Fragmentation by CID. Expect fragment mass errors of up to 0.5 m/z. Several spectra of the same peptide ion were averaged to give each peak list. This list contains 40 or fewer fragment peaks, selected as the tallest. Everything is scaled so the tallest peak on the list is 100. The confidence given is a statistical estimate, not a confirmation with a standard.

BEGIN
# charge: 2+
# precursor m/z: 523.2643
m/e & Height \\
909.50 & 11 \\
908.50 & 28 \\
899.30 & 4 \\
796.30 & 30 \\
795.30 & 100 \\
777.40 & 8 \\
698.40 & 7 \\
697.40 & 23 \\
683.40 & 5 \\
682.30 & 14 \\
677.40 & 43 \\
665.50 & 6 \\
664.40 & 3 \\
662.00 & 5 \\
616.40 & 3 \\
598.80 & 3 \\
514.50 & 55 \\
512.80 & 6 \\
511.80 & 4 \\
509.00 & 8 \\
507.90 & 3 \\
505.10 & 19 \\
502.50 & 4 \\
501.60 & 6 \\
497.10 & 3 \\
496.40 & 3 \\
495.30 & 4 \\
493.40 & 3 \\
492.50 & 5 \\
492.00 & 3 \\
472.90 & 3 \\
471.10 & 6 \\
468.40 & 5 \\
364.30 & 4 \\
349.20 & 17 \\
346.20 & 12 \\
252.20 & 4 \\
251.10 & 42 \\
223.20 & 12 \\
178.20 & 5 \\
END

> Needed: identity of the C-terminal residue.
Lysine, written K.

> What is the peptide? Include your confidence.
HINWQYGK
Confidence in the match: very likely

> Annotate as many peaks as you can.
795.30 [y(6)] | 514.50 [prec-H2O++] | 251.10 [b(2)] | 796.30 [y(6) iso1] | 908.50 [y(7)] | 349.20 [y(3)-H2O] | 223.20 [a(2)] | 909.50 [y(7) iso1] | 777.40 [y(6)-H2O] | 899.30 [b(7)] | 495.30 [y(4)] | 664.40 [y(5)-NH3]

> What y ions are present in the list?
y4, y6 and y7.

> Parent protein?
Uncharacterized protein C119.16c (SPBC119.16c, O42907), residues 416 to 423.

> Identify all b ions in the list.
b2 and b7.